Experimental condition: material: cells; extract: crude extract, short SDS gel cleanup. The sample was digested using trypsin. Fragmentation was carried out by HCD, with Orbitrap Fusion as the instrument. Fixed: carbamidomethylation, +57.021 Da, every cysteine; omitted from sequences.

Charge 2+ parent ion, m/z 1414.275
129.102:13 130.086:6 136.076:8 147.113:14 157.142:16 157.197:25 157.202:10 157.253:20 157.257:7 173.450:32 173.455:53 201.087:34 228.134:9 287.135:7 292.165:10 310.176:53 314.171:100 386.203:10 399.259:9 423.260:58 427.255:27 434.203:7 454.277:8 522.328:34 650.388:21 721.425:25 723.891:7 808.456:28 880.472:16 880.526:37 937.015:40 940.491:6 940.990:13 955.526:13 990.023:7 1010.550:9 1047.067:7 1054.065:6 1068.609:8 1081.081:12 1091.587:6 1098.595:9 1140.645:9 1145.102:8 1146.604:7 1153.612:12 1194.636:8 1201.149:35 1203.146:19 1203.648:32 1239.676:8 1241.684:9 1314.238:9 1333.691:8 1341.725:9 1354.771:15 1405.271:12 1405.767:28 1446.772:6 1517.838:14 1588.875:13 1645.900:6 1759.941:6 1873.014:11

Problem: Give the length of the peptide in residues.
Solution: Length: 25 residues.

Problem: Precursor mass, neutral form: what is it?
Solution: 2826.535 Da, i.e. (m/z − 1.00728) × 2.

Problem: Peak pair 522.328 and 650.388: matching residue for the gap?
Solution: The residue mass of glutamine (Q) is 128.059, which matches the gap of 128.060.

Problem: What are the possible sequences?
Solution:
1. AEIIPLSRPYTLYAGNLFSAQVLYK, 0.99

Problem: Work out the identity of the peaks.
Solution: 129.102 = y1-H2O, 130.086 = y1-NH3, 136.076 = immonium Y, 147.113 = y1, 201.087 = b2, 228.134 = NL internal, 287.135 = SAQ internal, 292.165 = y2-H2O, 310.176 = y2, 314.171 = b3, 386.203 = SAQV internal, 399.259 = a4, 423.260 = y3, 427.255 = b4, 434.203 = FSAQ internal, 454.277 = PLSR internal, 522.328 = y4, 650.388 = y5, 721.425 = y6, 808.456 = y7, 880.472 = b16 2+, 880.526 = b8, 937.015 = b17 2+, 955.526 = y8, 1010.550 = b18 2+, 1054.065 = b19 2+, 1068.609 = y9, 1140.645 = b10, 1145.102 = b21-NH3 2+, 1153.612 = b21 2+, 1194.636 = b22-NH3 2+, 1201.149 = y21 2+, 1203.146 = b22 2+, 1203.648 = b22 2+ isotope, 1239.676 = y11, 1241.684 = b11, 1314.238 = y23 2+, 1354.771 = b12, 1405.271 = p-H2O 2+, 1405.767 = p-NH3 2+, 1517.838 = b13, 1588.875 = b14, 1645.900 = b15, 1759.941 = b16, 1873.014 = b17